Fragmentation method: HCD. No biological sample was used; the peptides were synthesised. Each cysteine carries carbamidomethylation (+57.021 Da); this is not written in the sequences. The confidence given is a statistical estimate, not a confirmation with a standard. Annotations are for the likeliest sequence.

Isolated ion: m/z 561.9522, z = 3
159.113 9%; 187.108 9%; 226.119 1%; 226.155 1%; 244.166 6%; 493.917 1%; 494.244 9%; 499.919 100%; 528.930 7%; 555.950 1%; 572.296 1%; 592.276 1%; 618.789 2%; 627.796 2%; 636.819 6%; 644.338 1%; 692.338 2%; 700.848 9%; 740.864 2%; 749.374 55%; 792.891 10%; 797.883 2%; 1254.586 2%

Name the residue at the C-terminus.
The residue is lysine (K).

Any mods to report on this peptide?
None to report.

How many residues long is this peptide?
Its length is 15 residues.

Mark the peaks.
m/z 244.166: y2
m/z 644.338: y6
m/z 494.244: y9^2+
m/z 572.296: y10^2+
m/z 636.819: y11^2+
m/z 700.848: y12^2+
m/z 749.374: y13^2+
m/z 499.919: y13^3+
m/z 792.891: y14^2+
m/z 528.930: y14^3+
m/z 187.108: b2
m/z 226.155: y2-H2O
m/z 692.338: y12-NH3^2+
m/z 740.864: y13-NH3^2+
m/z 159.113: a2
m/z 555.950: parent-H2O^3+
m/z 226.119: int. PQ

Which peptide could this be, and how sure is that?
VSPQERSQQNQSAPK
Match probability: 99%
Runners-up: n/a